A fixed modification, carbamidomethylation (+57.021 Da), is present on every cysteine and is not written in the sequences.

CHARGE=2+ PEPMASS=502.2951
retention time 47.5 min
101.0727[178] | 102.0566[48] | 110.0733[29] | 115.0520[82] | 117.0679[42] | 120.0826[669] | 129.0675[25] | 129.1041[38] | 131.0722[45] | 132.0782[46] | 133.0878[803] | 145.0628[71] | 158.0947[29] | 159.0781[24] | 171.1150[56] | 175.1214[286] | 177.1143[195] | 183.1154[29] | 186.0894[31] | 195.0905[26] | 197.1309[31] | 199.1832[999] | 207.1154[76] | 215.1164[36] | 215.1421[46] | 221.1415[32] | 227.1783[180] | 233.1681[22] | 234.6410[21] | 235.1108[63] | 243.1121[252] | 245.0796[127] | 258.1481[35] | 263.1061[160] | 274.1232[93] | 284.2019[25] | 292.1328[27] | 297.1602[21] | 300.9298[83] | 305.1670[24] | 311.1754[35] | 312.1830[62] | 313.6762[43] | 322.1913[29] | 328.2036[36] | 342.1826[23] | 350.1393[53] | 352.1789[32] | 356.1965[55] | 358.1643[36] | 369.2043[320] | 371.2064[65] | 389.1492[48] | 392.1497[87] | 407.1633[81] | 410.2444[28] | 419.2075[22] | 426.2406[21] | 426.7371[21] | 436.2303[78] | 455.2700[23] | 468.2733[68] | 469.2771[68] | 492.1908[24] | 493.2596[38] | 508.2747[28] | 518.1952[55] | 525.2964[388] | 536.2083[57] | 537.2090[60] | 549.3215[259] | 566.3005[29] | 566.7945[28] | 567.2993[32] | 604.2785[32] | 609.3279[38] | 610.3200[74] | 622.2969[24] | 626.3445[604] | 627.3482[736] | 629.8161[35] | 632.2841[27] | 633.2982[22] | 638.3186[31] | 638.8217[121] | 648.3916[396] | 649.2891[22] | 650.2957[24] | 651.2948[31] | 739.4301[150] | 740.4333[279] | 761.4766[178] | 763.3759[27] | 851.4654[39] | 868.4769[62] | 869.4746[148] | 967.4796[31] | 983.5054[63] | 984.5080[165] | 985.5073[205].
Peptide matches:
1. GGQIVLNFR	0.99
Mods: none | Elemental formula: C45H74N14O12 | Bonds covered: 6 of 8 | Measured neutral mass: 1002.576 Da | Order not fixed by the main ion series: L6-N7
Peak annotations:
mz,ion
101.0727,Imm-Q
115.0520,b2
120.0826,Imm-F
158.0947,y1-NH3
175.1214,y1
215.1164,a3
243.1121,b3
305.1670,y2-NH3
322.1913,y2
328.2036,a4
356.1965,b4
419.2075,y3-NH3
455.2700,b5
549.3215,y4
648.3916,y5
761.4766,y6
Likely also present: IIGSFDEITGVGHR, charge 3, m/z 500.94; its peaks: b2 227.1783, b3 284.2019, y2 312.1830, y3 369.2043, y4 468.2733, y5 525.2964, y6 626.3445, y7 739.4301, y8 868.4769, y9 983.5054

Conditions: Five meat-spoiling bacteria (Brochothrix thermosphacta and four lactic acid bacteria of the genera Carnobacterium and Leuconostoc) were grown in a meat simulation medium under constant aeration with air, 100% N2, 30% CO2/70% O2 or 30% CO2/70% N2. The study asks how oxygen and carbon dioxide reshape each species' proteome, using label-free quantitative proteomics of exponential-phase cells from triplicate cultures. Sample details: material: bacterial cells; medium: meat simulation medium; time: exponential growth phase. The protease used was trypsin. Spectra were acquired by HCD fragmentation; the instrument was Q Exactive HF-X.